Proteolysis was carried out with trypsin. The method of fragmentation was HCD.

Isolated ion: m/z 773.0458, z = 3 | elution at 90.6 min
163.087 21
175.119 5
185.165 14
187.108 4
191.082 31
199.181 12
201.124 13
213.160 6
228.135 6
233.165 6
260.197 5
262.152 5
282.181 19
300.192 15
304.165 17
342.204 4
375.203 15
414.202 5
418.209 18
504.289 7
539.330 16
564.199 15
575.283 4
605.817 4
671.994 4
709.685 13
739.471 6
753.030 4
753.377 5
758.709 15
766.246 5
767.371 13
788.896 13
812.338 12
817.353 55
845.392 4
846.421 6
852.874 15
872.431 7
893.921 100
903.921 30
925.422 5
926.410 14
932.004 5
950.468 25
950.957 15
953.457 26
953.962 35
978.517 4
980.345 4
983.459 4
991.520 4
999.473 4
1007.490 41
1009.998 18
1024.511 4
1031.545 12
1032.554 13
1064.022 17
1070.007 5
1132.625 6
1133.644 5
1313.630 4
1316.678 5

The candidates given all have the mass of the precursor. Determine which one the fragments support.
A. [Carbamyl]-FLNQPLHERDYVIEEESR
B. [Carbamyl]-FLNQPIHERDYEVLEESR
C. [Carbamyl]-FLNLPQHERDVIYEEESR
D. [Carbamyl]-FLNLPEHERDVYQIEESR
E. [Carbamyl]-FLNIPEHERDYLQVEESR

Option C, [Carbamyl]-FLNLPQHERDVIYEEESR.

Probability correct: 0.99
Interpreted peaks: 893.921 [y14 2+], 1007.490 [y16 2+], 191.082 [b1], 950.468 [y15 2+], 163.087 [a1], 418.209 [b3], 304.165 [b2], 1064.022 [y17 2+], 709.685 [y17 3+], 767.371 [p-NH3 3+], 812.338 [y6], 262.152 [y2], 925.422 [y7], 175.119 [y1], 1024.511 [y8], 845.392 [y13 2+], 671.994 [y16 3+]